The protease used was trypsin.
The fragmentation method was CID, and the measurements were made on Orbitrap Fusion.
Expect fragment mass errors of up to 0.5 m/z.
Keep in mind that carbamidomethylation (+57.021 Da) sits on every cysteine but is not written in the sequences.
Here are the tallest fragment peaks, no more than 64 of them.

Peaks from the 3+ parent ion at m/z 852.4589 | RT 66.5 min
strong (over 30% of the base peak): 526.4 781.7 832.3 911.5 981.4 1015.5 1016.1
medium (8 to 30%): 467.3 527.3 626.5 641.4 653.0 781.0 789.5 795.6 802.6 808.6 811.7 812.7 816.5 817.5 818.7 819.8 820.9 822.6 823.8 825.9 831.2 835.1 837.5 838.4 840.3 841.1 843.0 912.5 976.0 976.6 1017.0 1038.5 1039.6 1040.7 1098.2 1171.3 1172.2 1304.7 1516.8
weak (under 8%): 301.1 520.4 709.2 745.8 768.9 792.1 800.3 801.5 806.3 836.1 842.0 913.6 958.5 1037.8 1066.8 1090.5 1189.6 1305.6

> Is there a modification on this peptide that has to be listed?
No reportable modification.

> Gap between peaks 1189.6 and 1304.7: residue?
The residue matching the gap of 115.1 is aspartate (D), residue mass 115.0.

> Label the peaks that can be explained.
{"301.1": "y3 +GPK", "526.4": "y5 +PQ", "641.4": "y6 +D", "911.5": "y9 +GNV", "1039.6": "y10 +K", "520.4": "y10^2", "626.5": "y12^2 +IV", "768.9": "y15^2 +AVD", "825.9": "y16^2 +L", "976.0": "y19^2 +DGK", "1171.3": "y22^2 +FDE", "1090.5": "b10", "1189.6": "b11 +V", "1304.7": "b12 +D", "653.0": "b12^2", "709.2": "b13^2 +I", "1516.8": "b14 +V", "1015.5": "b19^2", "837.5": "y8-NH3", "816.5": "y16-H2O^2", "527.3": "y5+i", "912.5": "y9+i", "1305.6": "b12+i"}

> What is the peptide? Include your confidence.
TLFDEDGKLAVDIVKGNVDPQGPK (confident, 99%)

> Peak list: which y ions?
y3, y5, y6, y9, y10, y12, y15, y16, y19 and y22.

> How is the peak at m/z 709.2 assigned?
At m/z 709.2 the ion is b13^2, which denotes the first 13 residues (TLFDEDGKLAVDI), charge 2+.

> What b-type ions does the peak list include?
b10, b11, b12, b13, b14 and b19.